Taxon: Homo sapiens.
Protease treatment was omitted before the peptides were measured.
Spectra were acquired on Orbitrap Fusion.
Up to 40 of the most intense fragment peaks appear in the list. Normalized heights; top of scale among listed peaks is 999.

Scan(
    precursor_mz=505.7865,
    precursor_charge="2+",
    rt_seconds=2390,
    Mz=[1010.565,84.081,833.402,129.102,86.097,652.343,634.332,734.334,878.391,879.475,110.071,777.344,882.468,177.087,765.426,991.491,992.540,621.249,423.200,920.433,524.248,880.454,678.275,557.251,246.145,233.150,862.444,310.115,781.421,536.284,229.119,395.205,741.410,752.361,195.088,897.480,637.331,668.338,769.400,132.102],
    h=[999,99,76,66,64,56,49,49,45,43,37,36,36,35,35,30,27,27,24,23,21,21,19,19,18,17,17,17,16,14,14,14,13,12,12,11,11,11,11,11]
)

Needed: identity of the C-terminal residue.
Leucine or isoleucine, i.e. L/I.

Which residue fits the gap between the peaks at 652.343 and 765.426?
That is a gap of 113.083, so it matches leucine or isoleucine (L/I) (residue mass 113.084).

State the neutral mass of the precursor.
1009.558 Da, calculated as (m/z − 1.00728) × 2.

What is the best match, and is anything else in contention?
KTIDGHINL
Confidence in the match: confident, 99%

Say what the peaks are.
| m/z | ion |
|---|---|
| 84.081 | imm K-NH3 |
| 86.097 | imm L/I |
| 110.071 | imm H |
| 132.102 | y1 |
| 229.119 | y2-NH3 |
| 246.145 | y2 |
| 536.284 | y5-NH3 |
| 634.332 | b6-H2O |
| 652.343 | b6 |
| 668.338 | y6 |
| 765.426 | b7 |
| 781.421 | y7 |
| 862.444 | b8-NH3 |
| 879.475 | b8 |
| 882.468 | y8 |
| 1010.565 | p |

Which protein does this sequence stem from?
Serine protease FAM111B (FAM111B, Q6SJ93), residues 135 to 143.

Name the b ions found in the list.
b6, b7 and b8.

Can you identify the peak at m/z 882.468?
Peak m/z 882.468 -> y8: the last 8 residues (TIDGHINL), charge 1+.

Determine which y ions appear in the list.
y1, y2, y6, y7 and y8.